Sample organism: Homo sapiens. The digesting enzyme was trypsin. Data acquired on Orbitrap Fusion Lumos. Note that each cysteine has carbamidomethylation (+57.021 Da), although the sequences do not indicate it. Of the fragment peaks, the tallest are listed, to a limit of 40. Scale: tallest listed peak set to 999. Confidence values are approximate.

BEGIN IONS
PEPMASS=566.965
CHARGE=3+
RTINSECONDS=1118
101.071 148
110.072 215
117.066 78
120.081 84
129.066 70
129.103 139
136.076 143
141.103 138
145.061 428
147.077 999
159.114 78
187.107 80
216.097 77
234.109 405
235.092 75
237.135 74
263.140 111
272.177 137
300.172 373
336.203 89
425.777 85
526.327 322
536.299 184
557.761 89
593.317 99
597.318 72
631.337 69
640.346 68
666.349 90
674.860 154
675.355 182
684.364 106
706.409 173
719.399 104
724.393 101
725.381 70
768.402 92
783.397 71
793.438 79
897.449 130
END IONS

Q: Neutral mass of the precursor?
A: 1697.873 Da, which is the difference m/z − 1.00728 multiplied by 3.

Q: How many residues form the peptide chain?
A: Length: 16 residues.

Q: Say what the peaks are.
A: 147.08 [y2 +GA] | 234.11 [y3 +S] | 300.17 [b2 +LW] | 536.30 [b4 +VH] | 593.32 [b5 +G] | 706.41 [b6 +L] | 793.44 [b7 +S] | 640.35 [b11^2+] | 129.07 [y2-H2O] | 216.10 [y3-H2O] | 631.34 [b11-H2O^2+] | 674.86 [b12-H2O^2+] | 675.36 [b12-NH3^2+] | 724.39 [b13-H2O^2+] | 768.40 [b14-NH3^2+] | 272.18 [a2] | 117.07 [internal SG-CO] | 145.06 [internal SG] | 159.11 [internal SV-CO] | 187.11 [internal SV] | 237.14 [internal VH] | 101.07 [Q immonium] | 110.07 [H immonium]

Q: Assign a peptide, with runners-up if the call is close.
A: LWVHGLSKEQTSVSGA
Confidence in the match: secure, 99%

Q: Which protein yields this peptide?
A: Semenogelin-1 (SEMG1, P04279), residues 166 to 181.

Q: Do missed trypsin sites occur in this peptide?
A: 1; cleavage was missed after K8.